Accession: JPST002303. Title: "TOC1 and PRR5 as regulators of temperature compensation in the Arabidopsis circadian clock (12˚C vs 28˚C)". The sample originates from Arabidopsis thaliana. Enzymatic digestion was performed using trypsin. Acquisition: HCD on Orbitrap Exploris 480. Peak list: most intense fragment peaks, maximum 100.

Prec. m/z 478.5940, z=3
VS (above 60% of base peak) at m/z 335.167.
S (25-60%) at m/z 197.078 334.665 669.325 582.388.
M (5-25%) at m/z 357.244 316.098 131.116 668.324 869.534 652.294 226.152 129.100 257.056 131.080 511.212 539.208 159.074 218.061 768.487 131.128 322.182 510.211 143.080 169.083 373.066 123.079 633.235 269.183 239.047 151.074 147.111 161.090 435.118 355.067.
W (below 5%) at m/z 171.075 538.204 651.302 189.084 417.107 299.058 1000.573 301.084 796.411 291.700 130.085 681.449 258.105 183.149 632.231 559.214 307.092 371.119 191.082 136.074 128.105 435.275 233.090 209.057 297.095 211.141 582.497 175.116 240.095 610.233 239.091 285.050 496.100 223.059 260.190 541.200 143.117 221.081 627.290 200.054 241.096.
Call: ASTSSMTSVPKPLK
Conf.: near certain
Alternative assignments: none found
Mods: none | Elemental formula: C61H108N16O21S | Theoretical neutral mass: 1432.7596 Da | Cleavages seen: 9 of 13 | Precursor neutral mass: 1432.760 Da
Peak identities: 582.388 is y5; 357.244 is y3; 869.534 is y8; 129.100 is y1-H2O; 131.080 is a2; 159.074 is b2; 768.487 is y7; 147.111 is y1; 1000.573 is y9; 291.700 is y5 2+; 130.085 is y1-NH3; 681.449 is y6; 435.275 is y8 2+; 260.190 is y2